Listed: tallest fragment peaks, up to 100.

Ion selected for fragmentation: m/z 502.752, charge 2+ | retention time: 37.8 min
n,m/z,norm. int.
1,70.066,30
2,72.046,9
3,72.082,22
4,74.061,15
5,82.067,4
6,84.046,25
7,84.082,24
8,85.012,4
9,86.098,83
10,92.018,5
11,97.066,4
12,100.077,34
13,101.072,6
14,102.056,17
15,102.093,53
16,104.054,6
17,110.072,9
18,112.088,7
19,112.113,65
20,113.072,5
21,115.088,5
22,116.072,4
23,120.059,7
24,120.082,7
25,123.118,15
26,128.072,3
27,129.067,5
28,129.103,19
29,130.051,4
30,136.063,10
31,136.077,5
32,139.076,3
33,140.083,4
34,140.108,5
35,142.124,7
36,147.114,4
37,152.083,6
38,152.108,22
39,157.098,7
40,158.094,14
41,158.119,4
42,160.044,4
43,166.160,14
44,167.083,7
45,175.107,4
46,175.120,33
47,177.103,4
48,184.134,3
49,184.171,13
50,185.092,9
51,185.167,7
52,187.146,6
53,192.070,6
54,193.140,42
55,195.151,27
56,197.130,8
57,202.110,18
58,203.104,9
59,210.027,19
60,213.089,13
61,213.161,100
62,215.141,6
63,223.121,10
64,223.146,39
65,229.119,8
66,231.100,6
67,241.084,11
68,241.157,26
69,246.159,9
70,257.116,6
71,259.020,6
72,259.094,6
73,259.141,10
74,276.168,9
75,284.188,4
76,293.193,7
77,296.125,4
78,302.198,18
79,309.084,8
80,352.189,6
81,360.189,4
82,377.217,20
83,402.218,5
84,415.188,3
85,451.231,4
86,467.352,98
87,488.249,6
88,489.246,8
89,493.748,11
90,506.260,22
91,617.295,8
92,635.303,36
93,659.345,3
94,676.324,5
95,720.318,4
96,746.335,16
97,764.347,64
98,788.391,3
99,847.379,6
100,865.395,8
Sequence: (+26.02)-LTEEETTR
Match confidence: 90%
Matched intensity: 48%; Cleavages seen: 7 of 7; Protein match: ATP-dependent Clp protease ATP-binding subunit ClpC1 (clpC1, A0R574); Location: 499-506
Marked peaks: y1 (175.120) | y2 (276.168) | y3 (377.217) | y4 (506.260) | y5 (635.303) | y6 (764.347) | y7 (865.395) | b1 (140.108) | b2 (241.157) | y1-NH3 (158.094) | y2-NH3 (259.141) | y3-NH3 (360.189) | y4-H2O (488.249) | y5-H2O (617.295) | y6-H2O (746.335) | y7-H2O (847.379) | b2-H2O (223.146) | b3-H2O (352.189) | a1 (112.113) | a2 (213.161) | parent-H2O^2 (493.748) | internal TT-H2O (185.092) | internal TT (203.104) | internal TE-H2O (213.089) | internal TE (231.100) | internal EE-H2O (241.084) | internal EE (259.094) | immonium T (74.061) | immonium E-H2O (84.046) | immonium L/I (86.098) | immonium E (102.056) | immonium R-NH3 (112.088)

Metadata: The sample under study is from Mycolicibacterium smegmatis MC2 155. Recorded for this sample: strain: MC2155; treatment: anti-FLAG co-immunoprecipitation. Protein cleavage by trypsin. Mass spectrometer used: Q Exactive.